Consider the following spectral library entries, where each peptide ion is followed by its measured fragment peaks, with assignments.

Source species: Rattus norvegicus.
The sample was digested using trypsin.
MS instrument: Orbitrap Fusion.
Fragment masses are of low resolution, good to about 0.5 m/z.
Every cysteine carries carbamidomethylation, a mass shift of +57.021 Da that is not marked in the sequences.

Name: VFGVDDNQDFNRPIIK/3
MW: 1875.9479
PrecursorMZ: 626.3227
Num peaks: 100
120.18 62 F immonium
121.12 22
127.97 6
129.07 78 y1-H2O
130.10 51
132.06 9
136.09 19
147.05 58 y1
157.07 29
159.04 65
160.07 8
173.04 9
183.15 20
185.08 6
202.98 6
205.07 23
211.10 14
219.12 100 a2
220.21 17
226.97 9
229.93 7
231.10 9
242.02 9
243.22 13
247.10 21 b2
254.16 9
260.13 26 y2
272.14 19
288.07 6
304.15 17 b3
316.00 8
331.14 8
332.18 7
333.17 40
341.17 7
355.04 8
370.70 8 y6++
373.19 9 y3
375.15 6
381.14 7
430.39 10
438.09 8 b8++
439.16 8
470.34 18 y4
471.41 7 y4 isotope
496.11 8
499.64 10
524.21 6
533.30 10
541.31 8
543.17 8
553.20 7
554.05 16
557.40 13
562.86 9
567.28 7
585.29 21
595.28 7
623.18 7
661.23 10
681.08 11
698.85 6
700.43 6
737.77 11 y12++
738.39 12
740.50 21 y6
755.44 27
756.32 13
757.43 9
759.62 7
767.34 7
809.30 7 b14++
816.08 17 y14++
816.87 7
887.57 28 y7
888.59 11 y7 isotope
890.47 22
891.45 21
892.51 8
918.43 9
919.44 21
920.30 9
922.71 7
967.72 6
985.50 14 y8-NH3
1002.52 26 y8
1003.57 35
1076.61 9
1077.52 14
1078.63 6
1113.51 10
1130.73 22 y9
1131.75 8 y9 isotope
1151.54 6
1162.53 7
1168.96 11
1188.57 6
1215.52 8
1244.74 8 y10
1245.71 7 y10 isotope
Match probability: 0.99

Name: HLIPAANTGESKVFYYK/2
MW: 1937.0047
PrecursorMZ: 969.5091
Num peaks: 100
129.19 6
130.16 3
136.08 4 Y immonium
137.96 2
147.08 3 y1
169.07 3
178.07 4
198.06 2
199.30 2
211.10 2
216.02 3
223.15 39 a2
224.12 2
240.00 5
251.06 64 b2
252.04 5
269.00 2
281.98 2
283.12 2
288.17 2
299.09 2
309.10 2
310.13 9 y2
311.17 2
314.10 2
318.21 3
326.21 2
328.15 3
339.00 2
345.10 2
346.19 100 b3-H2O
347.19 8
354.18 5
364.21 22 b3
365.04 6 b3 isotope
410.04 3
410.96 2
437.16 1
437.90 3
453.89 2
455.15 2
461.05 2
473.26 8 y3
483.26 2
503.32 3
532.19 2
538.33 2
543.16 2
566.43 2
600.39 4
601.40 2
602.28 2
604.28 2
620.10 4
624.21 2
641.34 6
646.18 2
682.98 2
710.29 2
711.34 2
719.34 4 y5
721.48 2
728.11 2
745.33 3
779.94 2
788.36 3
811.33 1
818.71 2
838.33 2
839.36 2
841.22 2
847.56 2
856.43 8
857.35 2
920.46 2
934.57 6 y7
935.53 2 y7 isotope
937.48 6
938.38 2
955.50 8
956.55 4
1005.34 2
1027.59 2
1050.49 2
1058.49 2
1063.44 2
1074.49 3 b11-NH3
1085.50 3
1102.57 6 y9-H2O
1108.66 2
1120.59 3 y9
1203.54 2 y10-H2O
1215.94 2
1219.60 2
1221.62 2 y10
1222.59 1 y10 isotope
1237.66 3
1265.52 3
1266.80 1
1406.84 2
Match probability: 0.99